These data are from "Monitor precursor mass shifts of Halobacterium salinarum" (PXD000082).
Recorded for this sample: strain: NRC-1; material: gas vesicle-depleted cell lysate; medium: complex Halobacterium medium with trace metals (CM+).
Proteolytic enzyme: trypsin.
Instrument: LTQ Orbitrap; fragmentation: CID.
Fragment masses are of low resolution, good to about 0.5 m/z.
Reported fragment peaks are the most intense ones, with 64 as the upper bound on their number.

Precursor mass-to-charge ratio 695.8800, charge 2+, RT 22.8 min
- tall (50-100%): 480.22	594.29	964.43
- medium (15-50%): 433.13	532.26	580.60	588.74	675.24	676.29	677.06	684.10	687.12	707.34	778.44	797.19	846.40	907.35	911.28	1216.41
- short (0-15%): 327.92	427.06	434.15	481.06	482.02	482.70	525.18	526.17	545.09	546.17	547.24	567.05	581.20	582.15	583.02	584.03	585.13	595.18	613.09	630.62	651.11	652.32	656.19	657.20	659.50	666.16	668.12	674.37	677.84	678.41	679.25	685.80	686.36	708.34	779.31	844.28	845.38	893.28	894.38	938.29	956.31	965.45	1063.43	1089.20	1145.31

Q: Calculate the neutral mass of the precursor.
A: Take the m/z, subtract 1.00728, multiply what remains by 2, and you get 1389.745 Da.

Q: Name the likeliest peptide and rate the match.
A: VDIVGEAINPHAR
Confidence: probable

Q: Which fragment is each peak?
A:
- b3, 327.92
- b4, 427.06
- y4, 480.22
- y4+i, 481.06
- y9(2+), 482.70
- y10(2+), 532.26
- y11(2+), 588.74
- y5, 594.29
- b6, 613.09
- b7-H2O, 666.16
- b7, 684.10
- y6, 707.34
- y6+i, 708.34
- y7, 778.44
- b8, 797.19
- b9-H2O, 893.28
- b9-NH3, 894.38
- y8, 907.35
- b9, 911.28
- y9, 964.43
- y9+i, 965.45
- y10, 1063.43
- b11, 1145.31
- b12, 1216.41

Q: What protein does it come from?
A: A-type ATP synthase subunit B (atpB, Q9HNE4, Halobacterium salinarum), residues 107 to 119.

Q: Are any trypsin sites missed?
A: The peptide contains none.